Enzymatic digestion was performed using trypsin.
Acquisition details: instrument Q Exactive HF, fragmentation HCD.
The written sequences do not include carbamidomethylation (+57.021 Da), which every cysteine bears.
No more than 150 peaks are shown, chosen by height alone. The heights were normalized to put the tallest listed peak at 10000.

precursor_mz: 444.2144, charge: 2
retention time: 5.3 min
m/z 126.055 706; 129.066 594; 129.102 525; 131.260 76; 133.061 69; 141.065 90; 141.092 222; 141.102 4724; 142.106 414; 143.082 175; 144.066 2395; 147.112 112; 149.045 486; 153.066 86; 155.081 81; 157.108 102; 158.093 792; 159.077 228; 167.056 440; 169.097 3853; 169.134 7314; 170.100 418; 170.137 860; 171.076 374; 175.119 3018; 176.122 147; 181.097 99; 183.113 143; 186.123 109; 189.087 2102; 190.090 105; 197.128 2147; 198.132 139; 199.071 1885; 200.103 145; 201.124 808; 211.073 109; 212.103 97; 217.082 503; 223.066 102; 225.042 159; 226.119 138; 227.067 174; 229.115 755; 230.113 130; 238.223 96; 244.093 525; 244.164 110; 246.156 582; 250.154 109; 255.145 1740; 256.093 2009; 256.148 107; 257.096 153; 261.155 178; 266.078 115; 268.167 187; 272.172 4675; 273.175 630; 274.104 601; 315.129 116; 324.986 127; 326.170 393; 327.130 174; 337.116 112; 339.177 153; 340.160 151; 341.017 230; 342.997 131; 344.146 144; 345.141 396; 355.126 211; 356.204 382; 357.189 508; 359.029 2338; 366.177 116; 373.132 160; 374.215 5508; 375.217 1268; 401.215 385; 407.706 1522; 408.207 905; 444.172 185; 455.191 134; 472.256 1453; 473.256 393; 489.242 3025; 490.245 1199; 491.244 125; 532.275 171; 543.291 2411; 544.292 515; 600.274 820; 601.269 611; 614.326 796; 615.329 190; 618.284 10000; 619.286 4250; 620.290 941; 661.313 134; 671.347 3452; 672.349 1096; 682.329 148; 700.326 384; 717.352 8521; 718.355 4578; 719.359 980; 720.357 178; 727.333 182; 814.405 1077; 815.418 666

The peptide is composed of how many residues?
Residues: 9.

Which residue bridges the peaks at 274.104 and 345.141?
The gap equals 71.037 and corresponds to alanine (A), which has a residue mass of 71.037.

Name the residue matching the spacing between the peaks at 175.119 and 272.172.
Difference 97.053, in line with proline (P) (residue mass 97.053).

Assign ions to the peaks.
| m/z | ion |
|---|---|
| 175.119 | y1 |
| 272.172 | y2 |
| 401.215 | y3 |
| 472.256 | y4 |
| 543.291 | y5 |
| 614.326 | y6 |
| 671.347 | y7 |
| 217.082 | b2 |
| 274.104 | b3 |
| 345.141 | b4 |
| 157.108 | y1-18 |
| 158.093 | y1-17 |
| 255.145 | y2-17 |
| 199.071 | b2-18 |
| 256.093 | b3-18 |
| 327.130 | b4-18 |
| 189.087 | a2 |
| 200.103 | int GAA |
| 212.103 | int TGA-18 |
| 230.113 | int TGA |
| 176.122 | y1 M+1 |
| 190.090 | a2 M+1 |
| 256.148 | y2-17 M+1 |
| 257.096 | b3-18 M+1 |
| 273.175 | y2 M+1 |
| 473.256 | y4 M+1 |
| 544.292 | y5 M+1 |
| 615.329 | y6 M+1 |
| 672.349 | y7 M+1 |

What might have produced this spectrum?
- DTGAAAEPR (prob. 99%)

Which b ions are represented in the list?
b2, b3 and b4.

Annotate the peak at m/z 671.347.
At m/z 671.347 the ion is y7, which denotes the last 7 residues (GAAAEPR), charge 1+.

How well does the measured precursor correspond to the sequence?
The deviation from the calculated m/z of 444.2145 is -0.2 ppm.